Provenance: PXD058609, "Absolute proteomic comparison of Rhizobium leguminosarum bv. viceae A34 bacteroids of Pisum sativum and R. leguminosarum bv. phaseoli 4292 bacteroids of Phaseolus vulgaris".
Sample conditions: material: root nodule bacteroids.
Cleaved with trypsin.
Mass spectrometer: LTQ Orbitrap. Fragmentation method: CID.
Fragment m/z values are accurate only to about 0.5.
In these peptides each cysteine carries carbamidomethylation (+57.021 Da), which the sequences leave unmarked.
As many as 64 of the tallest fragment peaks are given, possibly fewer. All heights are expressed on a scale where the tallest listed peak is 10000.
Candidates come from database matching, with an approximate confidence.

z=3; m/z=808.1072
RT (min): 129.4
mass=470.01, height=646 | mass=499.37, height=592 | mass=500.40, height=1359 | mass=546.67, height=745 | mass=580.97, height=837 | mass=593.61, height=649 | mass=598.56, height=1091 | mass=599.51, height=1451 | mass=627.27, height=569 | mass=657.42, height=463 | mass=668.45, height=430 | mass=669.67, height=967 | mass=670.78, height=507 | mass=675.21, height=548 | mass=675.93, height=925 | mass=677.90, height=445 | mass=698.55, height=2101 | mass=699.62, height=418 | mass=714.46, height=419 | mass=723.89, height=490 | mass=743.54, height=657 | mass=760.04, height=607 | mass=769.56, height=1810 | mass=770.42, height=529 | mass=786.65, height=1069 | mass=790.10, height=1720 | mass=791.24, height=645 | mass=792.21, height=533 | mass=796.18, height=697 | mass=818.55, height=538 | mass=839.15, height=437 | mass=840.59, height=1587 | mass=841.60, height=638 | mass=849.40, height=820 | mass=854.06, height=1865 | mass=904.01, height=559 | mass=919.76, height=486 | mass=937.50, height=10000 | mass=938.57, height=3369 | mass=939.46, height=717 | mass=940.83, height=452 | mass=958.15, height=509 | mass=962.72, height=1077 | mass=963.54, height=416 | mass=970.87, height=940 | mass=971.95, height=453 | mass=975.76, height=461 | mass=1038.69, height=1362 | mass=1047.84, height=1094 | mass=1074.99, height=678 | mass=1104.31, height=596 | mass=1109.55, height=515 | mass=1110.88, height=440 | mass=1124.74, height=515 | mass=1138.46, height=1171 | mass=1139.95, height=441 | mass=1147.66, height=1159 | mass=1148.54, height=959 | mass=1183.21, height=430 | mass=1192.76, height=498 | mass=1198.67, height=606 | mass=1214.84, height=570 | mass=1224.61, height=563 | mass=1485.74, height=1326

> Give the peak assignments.
b5	499.37
y4	500.40
b6	598.56
y5	599.51
b13^2+	657.42
b7	669.67
b7 isotope	670.78
y6	698.55
y6 isotope	699.62
b15^2+	743.54
y7	769.56
y7 isotope	770.42
y8	840.59
b18-H2O^2+	854.06
y9	937.50
y9 isotope	938.57
y10	1038.69
y21^2+	1047.84
y22^2+	1104.31
b23^2+	1124.74
y23^2+	1147.66
b12	1198.67

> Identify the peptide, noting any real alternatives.
KSIGIVATAEVEDATPAAVVSHTR, 99%